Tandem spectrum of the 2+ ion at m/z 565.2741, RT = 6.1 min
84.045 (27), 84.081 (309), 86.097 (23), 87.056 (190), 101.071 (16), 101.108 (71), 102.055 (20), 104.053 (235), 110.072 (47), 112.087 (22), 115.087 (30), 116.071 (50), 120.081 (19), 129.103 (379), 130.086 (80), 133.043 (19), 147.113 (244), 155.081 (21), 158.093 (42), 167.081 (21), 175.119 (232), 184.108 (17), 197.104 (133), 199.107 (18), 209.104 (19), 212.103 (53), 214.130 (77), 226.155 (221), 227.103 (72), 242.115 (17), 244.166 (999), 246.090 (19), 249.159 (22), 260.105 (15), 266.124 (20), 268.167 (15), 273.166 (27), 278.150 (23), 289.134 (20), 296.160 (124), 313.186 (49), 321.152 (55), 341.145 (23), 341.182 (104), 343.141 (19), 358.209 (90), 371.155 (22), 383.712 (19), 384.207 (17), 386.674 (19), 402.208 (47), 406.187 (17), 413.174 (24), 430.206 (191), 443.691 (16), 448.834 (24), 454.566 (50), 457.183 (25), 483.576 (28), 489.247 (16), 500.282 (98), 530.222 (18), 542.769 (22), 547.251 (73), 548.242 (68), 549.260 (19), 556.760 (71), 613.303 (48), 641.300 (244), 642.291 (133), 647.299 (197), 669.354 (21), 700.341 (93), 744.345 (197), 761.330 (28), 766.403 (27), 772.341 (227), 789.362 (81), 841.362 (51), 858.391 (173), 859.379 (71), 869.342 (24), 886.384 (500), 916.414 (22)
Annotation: 147.113 (y1), 244.166 (y2), 358.209 (y3), 489.247 (y4), 700.341 (y6), 916.414 (y8), 214.130 (b2), 430.206 (b4), 641.300 (b6), 321.152 (b6^2+), 772.341 (b7), 386.674 (b7^2+), 886.384 (b8), 443.691 (b8^2+), 129.103 (y1-H2O), 130.086 (y1-NH3), 226.155 (y2-H2O), 341.182 (y3-NH3), 406.187 (y7-H2O^2+), 197.104 (b2-NH3), 413.174 (b4-NH3), 273.166 (a3), 402.208 (a4), 613.303 (a6), 744.345 (a7), 858.391 (a8), 556.760 (parent-NH3^2+), 184.108 (internal PN-CO), 199.107 (internal EP-CO), 212.103 (internal PN), 227.103 (internal EP), 246.090 (internal NM), 341.145 (internal EPN), 343.141 (internal PNM), 457.183 (internal PNMN), 84.045 (imm. E-H2O), 84.081 (imm. K-NH3), 87.056 (imm. N), 101.108 (imm. K), 102.055 (imm. E), 104.053 (imm. M), 112.087 (imm. R-NH3)
Suggested sequence: GRSEPNMNPK
Estimated probability: 0.99
Mods: none | Molecular formula: C45H76N16O16S | Monoisotopic mass: 1128.5346 Da | Share of listed intensity explained: 74% | Protein match: Myoferlin (Myof, Q69ZN7) | Location: 1973-1982 | Organism: Mus musculus

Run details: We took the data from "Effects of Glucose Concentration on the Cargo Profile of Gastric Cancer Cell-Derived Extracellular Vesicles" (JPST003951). The sample originates from Mus musculus. The sample: strain: GAN-KP gastric cancer cells; material: extracellular vesicles from conditioned medium. Digest: trypsin. The instrument used was Q Exactive.